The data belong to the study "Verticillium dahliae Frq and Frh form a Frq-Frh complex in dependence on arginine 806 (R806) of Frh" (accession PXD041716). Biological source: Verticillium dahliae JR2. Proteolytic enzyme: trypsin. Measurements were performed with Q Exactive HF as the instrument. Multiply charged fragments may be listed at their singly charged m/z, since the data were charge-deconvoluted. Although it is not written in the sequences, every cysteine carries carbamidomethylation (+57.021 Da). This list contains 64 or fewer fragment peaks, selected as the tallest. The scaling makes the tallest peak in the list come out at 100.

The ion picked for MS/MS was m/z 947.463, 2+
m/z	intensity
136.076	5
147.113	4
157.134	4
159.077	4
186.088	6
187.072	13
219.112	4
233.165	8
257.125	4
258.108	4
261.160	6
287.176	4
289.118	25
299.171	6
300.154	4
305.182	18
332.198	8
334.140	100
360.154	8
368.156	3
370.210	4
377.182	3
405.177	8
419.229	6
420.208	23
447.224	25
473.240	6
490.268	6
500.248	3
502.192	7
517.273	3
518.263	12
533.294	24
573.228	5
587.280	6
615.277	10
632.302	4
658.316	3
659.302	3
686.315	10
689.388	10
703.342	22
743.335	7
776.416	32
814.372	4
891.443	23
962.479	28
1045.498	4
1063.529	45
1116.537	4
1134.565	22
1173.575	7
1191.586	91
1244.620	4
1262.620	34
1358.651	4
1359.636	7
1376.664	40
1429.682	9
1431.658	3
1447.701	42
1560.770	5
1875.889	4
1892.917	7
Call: DAFIANAGATADSGVIDGTK [99%]
Intensity explained: 85% | Backbone bonds with an ion: 16 of 19 | Organism: Verticillium dahliae | Measured neutral mass: 1892.911 Da | Residues whose order the peaks leave open: D1-A2, G14-V15, G18-T19
Ions assigned: y1 at 147.11, a2 at 159.08, AN internal at 186.09, b2 at 187.07, AF internal at 219.11, FI-CO internal at 233.17, ANA internal at 257.13, FI internal at 261.16, IAN internal at 299.17, y3 at 305.18, AFI internal at 332.20, b3 at 334.14, IANA internal at 370.21, a4 at 419.23, y4 at 420.21, b4 at 447.22, a5 at 490.27, b5-H2O at 500.25, b5 at 518.26, y5 at 533.29, b6-NH3 at 615.28, b6 at 632.30, b7-NH3 at 686.32, y7 at 689.39, b7 at 703.34, b8-NH3 at 743.34, y8 at 776.42, b9-NH3 at 814.37, y9 at 891.44, y10 at 962.48, y11 at 1063.53, y12 at 1134.57, y13-H2O at 1173.58, y13 at 1191.59, y14-H2O at 1244.62, y14 at 1262.62, y15-H2O at 1358.65, y15-NH3 at 1359.64, y15 at 1376.66, y16-H2O at 1429.68, y16 at 1447.70